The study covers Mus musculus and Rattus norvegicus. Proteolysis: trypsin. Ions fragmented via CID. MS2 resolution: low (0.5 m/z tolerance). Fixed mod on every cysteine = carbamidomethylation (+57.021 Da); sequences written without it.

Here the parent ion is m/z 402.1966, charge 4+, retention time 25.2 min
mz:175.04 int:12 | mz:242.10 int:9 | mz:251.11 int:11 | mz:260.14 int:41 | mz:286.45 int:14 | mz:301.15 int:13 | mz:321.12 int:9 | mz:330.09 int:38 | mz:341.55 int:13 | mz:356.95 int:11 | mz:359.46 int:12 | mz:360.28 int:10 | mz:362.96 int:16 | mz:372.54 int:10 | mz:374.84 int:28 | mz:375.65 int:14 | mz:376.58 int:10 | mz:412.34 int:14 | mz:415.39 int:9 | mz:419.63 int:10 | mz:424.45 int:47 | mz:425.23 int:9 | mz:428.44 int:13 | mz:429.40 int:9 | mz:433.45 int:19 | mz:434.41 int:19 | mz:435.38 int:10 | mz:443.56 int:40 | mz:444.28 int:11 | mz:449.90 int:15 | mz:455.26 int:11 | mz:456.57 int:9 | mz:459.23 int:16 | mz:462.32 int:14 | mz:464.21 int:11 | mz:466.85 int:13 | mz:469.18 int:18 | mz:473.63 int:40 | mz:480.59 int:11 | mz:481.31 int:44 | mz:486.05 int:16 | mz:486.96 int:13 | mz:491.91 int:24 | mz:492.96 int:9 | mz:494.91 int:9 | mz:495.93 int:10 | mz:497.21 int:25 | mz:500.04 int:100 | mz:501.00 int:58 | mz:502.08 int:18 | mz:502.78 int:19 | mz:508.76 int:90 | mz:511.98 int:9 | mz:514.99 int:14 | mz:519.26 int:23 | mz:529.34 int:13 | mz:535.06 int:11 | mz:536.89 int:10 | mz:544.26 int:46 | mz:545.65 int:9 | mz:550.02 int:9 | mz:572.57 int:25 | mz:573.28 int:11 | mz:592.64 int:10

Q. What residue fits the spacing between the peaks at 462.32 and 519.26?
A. gap=56.94; residue=glycine (G); residue mass=57.02

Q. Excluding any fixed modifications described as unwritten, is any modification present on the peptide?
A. No, none.

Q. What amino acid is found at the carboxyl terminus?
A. K, that is, lysine.

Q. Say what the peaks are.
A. y2 (260.14), b2 (301.15), b7^2+ (459.23), y4 (462.32), y9^2+ (464.21), b8^2+ (508.76), y5 (519.26), b9^2+ (544.26)

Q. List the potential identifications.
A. YHSQYHTVAGSDIK
Certainty: near certain
Other candidates: nothing close

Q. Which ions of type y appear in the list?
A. y2, y4, y5 and y9.

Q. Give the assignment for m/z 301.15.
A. m/z 301.15 is due to b2, that is, the first 2 residues (YH), charge 1+.

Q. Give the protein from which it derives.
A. Phosphatidylinositol 4-kinase alpha (Pi4ka, E9Q3L2, Mus musculus), residues 527 to 540 (shared; other genes: 1).

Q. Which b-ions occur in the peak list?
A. b2, b7, b8 and b9.